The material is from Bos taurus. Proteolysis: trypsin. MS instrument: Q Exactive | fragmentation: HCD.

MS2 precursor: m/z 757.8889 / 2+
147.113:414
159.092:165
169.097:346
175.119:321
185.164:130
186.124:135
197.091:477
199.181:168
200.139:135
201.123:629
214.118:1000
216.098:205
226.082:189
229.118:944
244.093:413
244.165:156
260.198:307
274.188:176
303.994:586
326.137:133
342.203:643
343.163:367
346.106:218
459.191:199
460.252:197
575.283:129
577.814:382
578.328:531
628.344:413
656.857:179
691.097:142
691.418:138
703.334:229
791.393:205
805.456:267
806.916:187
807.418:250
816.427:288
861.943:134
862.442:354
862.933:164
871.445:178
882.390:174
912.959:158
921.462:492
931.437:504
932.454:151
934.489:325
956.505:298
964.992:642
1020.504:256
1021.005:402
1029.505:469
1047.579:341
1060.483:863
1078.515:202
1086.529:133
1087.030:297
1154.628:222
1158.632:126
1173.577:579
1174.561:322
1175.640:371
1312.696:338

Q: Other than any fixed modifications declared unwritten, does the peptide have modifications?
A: No modifications to list.

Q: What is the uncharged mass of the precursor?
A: 1513.763 Da, where the mass equals 2 times (m/z − 1.00728).

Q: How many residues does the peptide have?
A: 13 amino acid residues.

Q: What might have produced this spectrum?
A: DLLLEDLQDGEVR
Conf.: 99%

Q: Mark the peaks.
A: 175.119: y1 | 274.188: y2 | 460.252: y4 | 575.283: y5 | 703.334: y6 | 816.427: y7 | 931.437: y8 | 1060.483: y9 | 1173.577: y10 | 229.118: b2 | 342.203: b3 | 343.163: y6-H2O^2 | 201.123: a2
Further peaks fit a co-eluting peptide: VNESTQNWHQLENIGNFIK/3 at m/z 757.71, with 147.113: y1 | 214.118: b2 | 260.198: y2 | 578.328: y5 | 691.418: y6 | 805.456: y7 | 1047.579: y9 | 1175.640: y10 | 1312.696: y11